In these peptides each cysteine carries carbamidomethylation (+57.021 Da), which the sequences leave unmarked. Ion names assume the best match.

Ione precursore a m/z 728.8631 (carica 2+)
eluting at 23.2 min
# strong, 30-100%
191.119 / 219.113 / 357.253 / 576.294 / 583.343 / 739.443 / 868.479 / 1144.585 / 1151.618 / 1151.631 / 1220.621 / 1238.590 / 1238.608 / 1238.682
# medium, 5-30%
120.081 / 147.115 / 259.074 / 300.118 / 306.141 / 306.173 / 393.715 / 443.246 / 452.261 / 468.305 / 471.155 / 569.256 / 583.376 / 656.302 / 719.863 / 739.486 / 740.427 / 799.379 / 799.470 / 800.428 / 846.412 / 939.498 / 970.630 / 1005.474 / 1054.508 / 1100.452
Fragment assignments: y1 +K at 147.115 | y3 +PI at 357.253 | y5 +PE at 583.343 | y7 +GV at 739.443 | y8 +E at 868.479 | y9 +A at 939.498 | y11^2 +PD at 576.294 | y12 +S at 1238.608 | b2 +FA at 219.113 | b3 +S at 306.141 | y12-H2O at 1220.621 | a2 at 191.119 | precursor-H2O^2 at 719.863 | int SPD at 300.118 | int PDAEGV at 569.256 | F immonium at 120.081
Candidate peptides: {"FASPDAEGVPEPIK": 0.99}
Modified residues: none
Theoretical neutral mass: 1455.7246 Da
Mass error: -8.9 ppm
Intensity explained: 54%
Protein match: VHS domain-containing protein (X801_07100, A0A1S8WRD8)
Location: 34-47
Organism: Opisthorchis viverrini
Precursor neutral mass: 1455.712 Da

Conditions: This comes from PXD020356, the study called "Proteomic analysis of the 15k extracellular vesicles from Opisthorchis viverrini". Organism: Opisthorchis viverrini. Recorded for this sample: material: extracellular vesicles pelleting at 15,000 g (microvesicles); extract: EV cargo (luminal) proteins. The enzyme used for digestion was trypsin. Recorded on TripleTOF 6600.